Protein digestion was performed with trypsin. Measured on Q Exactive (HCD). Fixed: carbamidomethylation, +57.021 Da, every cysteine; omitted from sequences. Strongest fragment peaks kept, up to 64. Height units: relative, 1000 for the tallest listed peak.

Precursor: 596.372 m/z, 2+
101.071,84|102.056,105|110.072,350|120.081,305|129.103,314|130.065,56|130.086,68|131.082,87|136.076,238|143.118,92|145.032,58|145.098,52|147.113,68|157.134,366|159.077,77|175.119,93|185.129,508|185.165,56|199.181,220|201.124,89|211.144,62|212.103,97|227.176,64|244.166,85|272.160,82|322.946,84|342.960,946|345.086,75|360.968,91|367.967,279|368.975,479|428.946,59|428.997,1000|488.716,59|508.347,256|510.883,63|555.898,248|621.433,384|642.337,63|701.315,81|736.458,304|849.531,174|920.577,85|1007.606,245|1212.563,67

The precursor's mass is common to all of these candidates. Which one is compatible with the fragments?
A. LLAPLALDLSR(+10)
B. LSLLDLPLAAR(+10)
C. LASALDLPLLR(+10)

Choose C, LASALDLPLLR(+10).

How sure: very high
Assigned peaks:
| m/z | ion |
|---|---|
| 508.35 | y(4) |
| 621.43 | y(5) |
| 736.46 | y(6) |
| 849.53 | y(7) |
| 920.58 | y(8) |
| 185.13 | b(2) |
| 272.16 | b(3) |
| 1007.61 | b(10) |
| 157.13 | a(2) |
| 244.17 | a(3) |